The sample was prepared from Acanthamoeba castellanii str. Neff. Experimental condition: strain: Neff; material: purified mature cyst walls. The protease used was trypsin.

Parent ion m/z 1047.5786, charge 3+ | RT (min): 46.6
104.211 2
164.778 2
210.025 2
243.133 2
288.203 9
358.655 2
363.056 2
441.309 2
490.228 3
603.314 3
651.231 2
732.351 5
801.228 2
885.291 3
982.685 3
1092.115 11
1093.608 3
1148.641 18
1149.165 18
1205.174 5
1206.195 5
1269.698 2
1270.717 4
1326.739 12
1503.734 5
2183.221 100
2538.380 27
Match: AFAEALEIIPYTLAENAGLRPIAIVTDLR
Assignment confidence: 90%
PTMs: none
Elemental formula: C144H234N36O42
Theoretical neutral mass: 3139.7281 Da
Error: -4.5 ppm
Intensity explained: 73%
Cleavages seen: 7 of 28
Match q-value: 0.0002
Protein: T-complex protein 1 subunit delta (ACA1_290270, L8HKR4)
Location: 432-460
Taxon: Acanthamoeba castellanii
Stretches of unproven order: A1-A5, P10-I24, V25-D27, L28-R29
Annotation: 243.133 -> LE internal, 288.203 -> y2, 490.228 -> b5, 603.314 -> b6, 732.351 -> b7, 1092.115 -> y20²⁺, 1148.641 -> y21²⁺, 1205.174 -> y22²⁺, 1269.698 -> b24²⁺, 2183.221 -> y20, 2538.380 -> b24